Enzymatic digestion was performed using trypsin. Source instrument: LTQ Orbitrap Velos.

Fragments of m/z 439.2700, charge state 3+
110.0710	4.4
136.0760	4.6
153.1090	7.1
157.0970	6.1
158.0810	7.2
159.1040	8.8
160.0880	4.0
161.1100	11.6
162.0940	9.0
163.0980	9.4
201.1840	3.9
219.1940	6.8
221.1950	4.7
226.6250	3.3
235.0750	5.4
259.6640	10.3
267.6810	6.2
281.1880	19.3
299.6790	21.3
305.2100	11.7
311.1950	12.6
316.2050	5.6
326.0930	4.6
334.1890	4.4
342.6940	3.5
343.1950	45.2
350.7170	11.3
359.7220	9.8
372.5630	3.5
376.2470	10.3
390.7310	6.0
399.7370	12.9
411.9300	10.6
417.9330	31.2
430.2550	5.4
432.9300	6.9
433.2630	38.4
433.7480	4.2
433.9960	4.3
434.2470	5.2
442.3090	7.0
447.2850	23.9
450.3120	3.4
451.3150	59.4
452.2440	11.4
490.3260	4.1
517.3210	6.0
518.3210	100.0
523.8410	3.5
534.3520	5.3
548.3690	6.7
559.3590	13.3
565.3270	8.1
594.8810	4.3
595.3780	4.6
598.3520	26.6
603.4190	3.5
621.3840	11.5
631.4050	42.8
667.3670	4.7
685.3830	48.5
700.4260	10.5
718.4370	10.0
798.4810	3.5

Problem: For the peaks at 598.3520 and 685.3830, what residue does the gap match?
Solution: That is a gap of 87.0310, so it matches serine (S) (residue mass 87.0320).

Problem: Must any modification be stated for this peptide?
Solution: Yes: an iTRAQ 8-plex tag on the N-terminus, oxidation on M6 and an iTRAQ 8-plex tag on K7.

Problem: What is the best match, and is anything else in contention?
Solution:
#1 [+304.2054]-AAALSM[+15.9949]K[+304.2054]: confident, 99%

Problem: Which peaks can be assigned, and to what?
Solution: 451.3150: y1, 598.3520: y2, 299.6790: y2 2+, 685.3830: y3, 343.1950: y3 2+, 399.7370: y4 2+, 376.2470: b1, 447.2850: b2, 518.3210: b3, 631.4050: b4, 718.4370: b5, 534.3520: y2-CH4SO, 267.6810: y2-CH4SO 2+, 621.3840: y3-CH4SO, 667.3670: y3-H2O, 311.1950: y3-CH4SO 2+, 334.1890: y3-H2O 2+, 390.7310: y4-H2O 2+, 700.4260: b5-H2O, 490.3260: a3, 417.9330: precursor-CH4SO 3+, 433.2630: precursor-H2O 3+, 235.0750: int(SM[+15.9949]), 305.2100: tag ion

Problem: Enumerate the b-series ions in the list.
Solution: b1, b2, b3, b4 and b5.